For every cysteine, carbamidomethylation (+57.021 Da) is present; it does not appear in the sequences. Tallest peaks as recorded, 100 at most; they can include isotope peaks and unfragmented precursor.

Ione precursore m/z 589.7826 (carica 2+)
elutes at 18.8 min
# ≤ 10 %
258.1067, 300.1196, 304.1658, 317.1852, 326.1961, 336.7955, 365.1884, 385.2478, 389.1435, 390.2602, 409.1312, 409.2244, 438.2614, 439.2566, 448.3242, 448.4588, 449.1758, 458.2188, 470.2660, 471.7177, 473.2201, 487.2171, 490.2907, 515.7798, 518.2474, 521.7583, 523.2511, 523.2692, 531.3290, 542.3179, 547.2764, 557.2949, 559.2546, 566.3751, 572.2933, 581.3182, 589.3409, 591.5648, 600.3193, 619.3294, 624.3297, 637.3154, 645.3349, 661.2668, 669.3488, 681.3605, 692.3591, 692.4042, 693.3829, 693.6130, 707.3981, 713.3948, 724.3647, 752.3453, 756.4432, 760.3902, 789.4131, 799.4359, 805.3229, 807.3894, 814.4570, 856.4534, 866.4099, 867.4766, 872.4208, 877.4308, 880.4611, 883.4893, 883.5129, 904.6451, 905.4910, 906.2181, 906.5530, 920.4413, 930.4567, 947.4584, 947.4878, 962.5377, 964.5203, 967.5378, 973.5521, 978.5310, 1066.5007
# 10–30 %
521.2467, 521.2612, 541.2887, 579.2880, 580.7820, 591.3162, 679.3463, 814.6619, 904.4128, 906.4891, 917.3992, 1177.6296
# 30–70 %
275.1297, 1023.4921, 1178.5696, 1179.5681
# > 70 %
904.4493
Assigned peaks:
- b2, 275.1297
- internal PDLI, 439.2566
- internal LIMC, 518.2474
- y8^2+, 521.2467
- precursor-H2O^2+, 580.7820
- y5, 692.3591
- y6, 807.3894
- y7, 904.4493
- y8-H2O, 1023.4921
Candidate: HHPDLIMCR
Estimated probability: 0.90
Mods: only the fixed ones
Elemental formula: C49H79N17O13S2
Monoisotopic mass: 1177.5485 Da
Error: +1.8 ppm
Explained intensity: 24%
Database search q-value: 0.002
Order not shown by the fragments: L5-R9

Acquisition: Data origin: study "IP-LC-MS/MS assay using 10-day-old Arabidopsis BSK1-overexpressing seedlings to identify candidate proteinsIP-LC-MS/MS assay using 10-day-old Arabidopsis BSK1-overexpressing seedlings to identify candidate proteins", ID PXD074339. The sample was obtained from Arabidopsis thaliana. Sample details: material: seedlings; time: 10 days; extract: anti-GFP immunoprecipitation. Protein cleavage by trypsin. Acquisition: CID on timsTOF Pro.